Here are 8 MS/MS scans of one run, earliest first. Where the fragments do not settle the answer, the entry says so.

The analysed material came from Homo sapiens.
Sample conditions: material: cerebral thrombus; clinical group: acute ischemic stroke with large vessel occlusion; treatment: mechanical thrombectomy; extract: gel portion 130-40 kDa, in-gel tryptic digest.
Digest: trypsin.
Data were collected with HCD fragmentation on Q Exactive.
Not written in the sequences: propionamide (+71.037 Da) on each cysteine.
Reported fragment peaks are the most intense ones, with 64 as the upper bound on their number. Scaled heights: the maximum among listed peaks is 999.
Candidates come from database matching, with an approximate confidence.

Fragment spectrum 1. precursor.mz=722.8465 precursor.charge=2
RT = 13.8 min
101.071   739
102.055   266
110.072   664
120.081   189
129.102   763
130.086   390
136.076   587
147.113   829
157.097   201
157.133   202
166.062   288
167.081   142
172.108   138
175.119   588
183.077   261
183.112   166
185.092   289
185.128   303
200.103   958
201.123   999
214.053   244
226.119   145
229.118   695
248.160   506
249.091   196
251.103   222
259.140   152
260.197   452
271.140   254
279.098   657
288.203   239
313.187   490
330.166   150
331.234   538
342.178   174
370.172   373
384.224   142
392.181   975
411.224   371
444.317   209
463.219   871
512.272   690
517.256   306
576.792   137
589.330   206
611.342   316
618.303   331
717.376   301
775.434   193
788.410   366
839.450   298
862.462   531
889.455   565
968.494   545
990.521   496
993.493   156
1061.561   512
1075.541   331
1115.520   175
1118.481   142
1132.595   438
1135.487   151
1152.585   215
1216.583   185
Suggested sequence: VETM[Oxidation]EDLVTYTK - 99%
Chemical formula: C62H101N13O24S; Precursor error: -1.3 ppm; Protein: Vinculin (VCL, P18206)
Fragment annotation: imm E 102.055, y1-H2O+ 129.102, y1-NH3+ 130.086, imm Y 136.076, y1+ 147.113, a2+ 201.123, b2+ 229.118, y2+ 248.160, b3+ 330.166, y3+ 411.224, y4+ 512.272, y5+ 611.342, y7+ 839.450, y8+ 968.494, y9+ 1115.520, y10-CH4SO+ 1152.585, y10+ 1216.583

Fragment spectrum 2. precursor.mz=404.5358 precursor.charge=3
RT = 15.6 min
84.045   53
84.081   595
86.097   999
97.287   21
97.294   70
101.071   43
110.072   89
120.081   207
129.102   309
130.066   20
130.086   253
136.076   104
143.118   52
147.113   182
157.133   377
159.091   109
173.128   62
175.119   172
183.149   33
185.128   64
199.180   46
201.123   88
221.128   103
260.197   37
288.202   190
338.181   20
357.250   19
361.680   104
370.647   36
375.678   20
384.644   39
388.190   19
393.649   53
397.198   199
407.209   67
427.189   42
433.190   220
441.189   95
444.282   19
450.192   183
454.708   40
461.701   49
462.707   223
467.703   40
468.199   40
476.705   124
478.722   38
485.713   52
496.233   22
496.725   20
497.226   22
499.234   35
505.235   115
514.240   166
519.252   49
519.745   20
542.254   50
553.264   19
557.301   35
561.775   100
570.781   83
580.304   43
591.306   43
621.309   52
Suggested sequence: ALASQLQDSLK + a calcium ion in place of two protons (+37.947 Da) (site open) - 90%
Protein: Vinculin (VCL, P18206)
Fragment annotation: imm Q-NH3 84.045, imm K-NH3 84.081, imm L/I 86.097, imm Q 101.071, y1-H2O+ 129.102, y1-NH3+ 130.086, y1+ 147.113, a2+ 157.133, b2+ 185.128, y2+ 260.197, y8++ 478.722, y9-H2O++ 505.235, y9++ 514.240, y10-H2O++ 561.775, y10++ 570.781

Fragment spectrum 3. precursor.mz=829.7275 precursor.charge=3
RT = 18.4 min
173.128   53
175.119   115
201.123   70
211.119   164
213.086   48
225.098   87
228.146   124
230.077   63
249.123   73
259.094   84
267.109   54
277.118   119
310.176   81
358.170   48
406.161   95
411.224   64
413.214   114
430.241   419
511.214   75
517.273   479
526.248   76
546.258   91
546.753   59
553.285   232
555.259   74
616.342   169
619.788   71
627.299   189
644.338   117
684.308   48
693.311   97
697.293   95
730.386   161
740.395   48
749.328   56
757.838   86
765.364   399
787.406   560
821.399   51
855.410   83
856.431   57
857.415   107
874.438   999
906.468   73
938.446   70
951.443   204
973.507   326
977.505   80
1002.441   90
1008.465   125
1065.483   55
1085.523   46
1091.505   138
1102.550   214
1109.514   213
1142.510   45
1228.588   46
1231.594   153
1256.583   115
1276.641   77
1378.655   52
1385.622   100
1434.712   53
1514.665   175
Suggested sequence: T[Formyl]HIQDNHDGTYTVAYVPDVTGR - 20%; alternatively [Formyl]-THIQDNHDGTYTVAYVPDVTGR - 15%
The peaks do not settle the modification site.
Fragment annotation, assuming the first: y1+ 175.119, b2+ 267.109, y6+ 644.338, b12-H2O++ 697.293, y8+ 906.468, y9+ 977.505

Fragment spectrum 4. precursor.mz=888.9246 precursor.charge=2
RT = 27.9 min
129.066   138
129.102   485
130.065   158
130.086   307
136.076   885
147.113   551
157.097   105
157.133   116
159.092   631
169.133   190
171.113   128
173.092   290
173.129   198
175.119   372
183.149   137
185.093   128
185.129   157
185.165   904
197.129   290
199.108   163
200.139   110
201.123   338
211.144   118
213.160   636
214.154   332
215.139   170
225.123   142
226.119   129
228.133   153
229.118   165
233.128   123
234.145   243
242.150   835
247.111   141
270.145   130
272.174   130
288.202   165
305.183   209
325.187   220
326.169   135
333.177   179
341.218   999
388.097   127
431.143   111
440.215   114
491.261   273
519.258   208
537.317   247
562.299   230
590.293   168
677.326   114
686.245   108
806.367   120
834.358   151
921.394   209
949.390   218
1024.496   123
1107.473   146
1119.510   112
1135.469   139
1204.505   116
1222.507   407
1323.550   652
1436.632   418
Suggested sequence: VLQLTS[Formyl]WDEDAWASK - 85%
Chemical formula: C80H117N19O27; Precursor error: -1.1 ppm; Protein: Vinculin (VCL, P18206)
Fragment annotation: y1-H2O+ 129.102, y1-NH3+ 130.086, y1+ 147.113, imm W 159.092, a2+ 185.165, internal LT-H2O 197.129, b2+ 213.160, internal LQ-CO 214.154, internal LT 215.139, y2+ 234.145, internal LQ 242.150, y3+ 305.183, b3+ 341.218, internal DEDA 431.143, y4+ 491.261, y5+ 562.299, y6+ 677.326, y7+ 806.367, y8+ 921.394, y9+ 1107.473, y10+ 1222.507, y11+ 1323.550, y12+ 1436.632

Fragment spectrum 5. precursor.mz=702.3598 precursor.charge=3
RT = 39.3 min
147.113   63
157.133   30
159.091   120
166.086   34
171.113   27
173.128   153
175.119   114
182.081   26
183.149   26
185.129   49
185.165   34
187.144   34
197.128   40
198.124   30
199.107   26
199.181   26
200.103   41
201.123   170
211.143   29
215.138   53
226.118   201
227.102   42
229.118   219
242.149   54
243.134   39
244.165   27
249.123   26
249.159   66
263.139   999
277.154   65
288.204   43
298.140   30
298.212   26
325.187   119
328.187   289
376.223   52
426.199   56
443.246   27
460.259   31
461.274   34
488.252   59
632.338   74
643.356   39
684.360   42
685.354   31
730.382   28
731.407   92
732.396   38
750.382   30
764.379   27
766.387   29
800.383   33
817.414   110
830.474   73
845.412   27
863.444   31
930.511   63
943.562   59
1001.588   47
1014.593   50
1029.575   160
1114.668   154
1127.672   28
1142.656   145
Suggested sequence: TVLELM[Oxidation]NPEAQLPQVYPF - 90%
Chemical formula: C97H149N21O29S; Precursor error: +1.2 ppm; Protein: Ras GTPase-activating-like protein IQGAP1 (IQGAP1, P46940)
Fragment annotation: y1+ 166.086, a2+ 173.128, b2+ 201.123, y2+ 263.139, internal PEA 298.140, internal PQV 325.187, y3+ 426.199, b4+ 443.246, internal PQVY 488.252, b6-H2O+ 685.354, y6+ 750.382, b7-NH3+ 800.383, b7+ 817.414

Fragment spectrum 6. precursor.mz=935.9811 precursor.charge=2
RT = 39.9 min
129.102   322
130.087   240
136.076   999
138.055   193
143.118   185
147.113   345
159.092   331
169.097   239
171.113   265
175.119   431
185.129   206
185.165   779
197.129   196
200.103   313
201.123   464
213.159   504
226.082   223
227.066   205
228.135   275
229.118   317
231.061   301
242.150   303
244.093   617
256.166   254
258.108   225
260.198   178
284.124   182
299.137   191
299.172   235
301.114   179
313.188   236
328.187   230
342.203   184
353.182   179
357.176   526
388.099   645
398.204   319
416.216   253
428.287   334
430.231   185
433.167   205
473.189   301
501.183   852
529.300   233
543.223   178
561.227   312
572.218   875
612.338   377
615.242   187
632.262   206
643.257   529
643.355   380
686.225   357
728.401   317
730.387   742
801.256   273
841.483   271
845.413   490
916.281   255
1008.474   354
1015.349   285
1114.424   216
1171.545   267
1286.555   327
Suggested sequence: AVSSAIAQLLGEVAQGNEN - 90%
Chemical formula: C78H131N23O30; Precursor error: +2.4 ppm; Protein: Talin-1 (TLN1, Q9Y490)
Fragment annotation: a2+ 143.118, b2+ 171.113, y2-H2O+ 244.093, b5-H2O+ 398.204, b5+ 416.216, y4+ 433.167, b6+ 529.300, y5-H2O+ 543.223, y5+ 561.227, y6-NH3+ 615.242, y6+ 632.262, b8+ 728.401, b9+ 841.483

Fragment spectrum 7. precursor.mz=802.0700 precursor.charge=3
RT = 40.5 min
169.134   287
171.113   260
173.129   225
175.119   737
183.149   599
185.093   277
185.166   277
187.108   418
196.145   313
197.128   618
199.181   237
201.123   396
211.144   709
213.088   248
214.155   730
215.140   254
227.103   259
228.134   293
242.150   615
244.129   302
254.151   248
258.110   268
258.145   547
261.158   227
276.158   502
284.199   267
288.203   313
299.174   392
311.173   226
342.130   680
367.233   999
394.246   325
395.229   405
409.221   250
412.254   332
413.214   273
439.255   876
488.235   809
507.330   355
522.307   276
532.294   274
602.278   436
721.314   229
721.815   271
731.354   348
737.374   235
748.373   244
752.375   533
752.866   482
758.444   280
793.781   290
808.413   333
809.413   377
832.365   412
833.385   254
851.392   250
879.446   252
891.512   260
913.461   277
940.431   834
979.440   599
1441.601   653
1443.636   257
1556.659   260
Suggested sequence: QLGIIPLLDPEDVFTENPDEK and a sodium ion in place of a proton (+21.982 Da), position not fixed by the fragments - 90%
Protein: Spectrin beta chain, erythrocytic (SPTB, P11277)
Fragment annotation: a2+ 214.155, b2+ 242.150, y2-H2O+ 258.145, y2+ 276.158, internal LGI 284.199, b3+ 299.174, internal DPE 342.130, b4-H2O+ 394.246, b4-NH3+ 395.229, b4+ 412.254, internal PLLD 439.255, y4+ 488.235, b5-H2O+ 507.330, y5+ 602.278, y12++ 721.314, y12++ isotope 721.815, y7+ 832.365, y16++ 940.431, y8+ 979.440, y12+ 1441.601, y13+ 1556.659

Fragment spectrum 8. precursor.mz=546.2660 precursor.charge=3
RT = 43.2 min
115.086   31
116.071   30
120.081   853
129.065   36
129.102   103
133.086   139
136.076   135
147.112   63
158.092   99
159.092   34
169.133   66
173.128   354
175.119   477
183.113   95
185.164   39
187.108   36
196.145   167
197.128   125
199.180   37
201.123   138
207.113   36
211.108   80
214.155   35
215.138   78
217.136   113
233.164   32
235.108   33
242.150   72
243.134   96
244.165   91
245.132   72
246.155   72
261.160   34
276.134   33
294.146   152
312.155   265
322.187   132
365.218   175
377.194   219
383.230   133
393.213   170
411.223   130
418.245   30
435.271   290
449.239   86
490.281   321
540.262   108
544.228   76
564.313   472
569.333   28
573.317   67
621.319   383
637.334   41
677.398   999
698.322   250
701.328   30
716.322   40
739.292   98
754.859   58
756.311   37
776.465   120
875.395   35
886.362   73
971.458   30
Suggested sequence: QLSFEEFIMLMAR with a sodium ion in place of a proton (+21.982 Da) (unlocalised) - 90%
Protein: Protein S100-A9 (S100A9, P06702)
Fragment annotation: imm F 120.081, y1-NH3+ 158.092, y1+ 175.119, a2+ 214.155, b2+ 242.150, y2+ 246.155, b3-NH3+ 312.155, y3+ 377.194, y4+ 490.281, parent-H2O+++ 540.262, y5+ 621.319, y11++ 698.322, b6-NH3+ 739.292, y12++ 754.859, b6+ 756.311, b7-NH3+ 886.362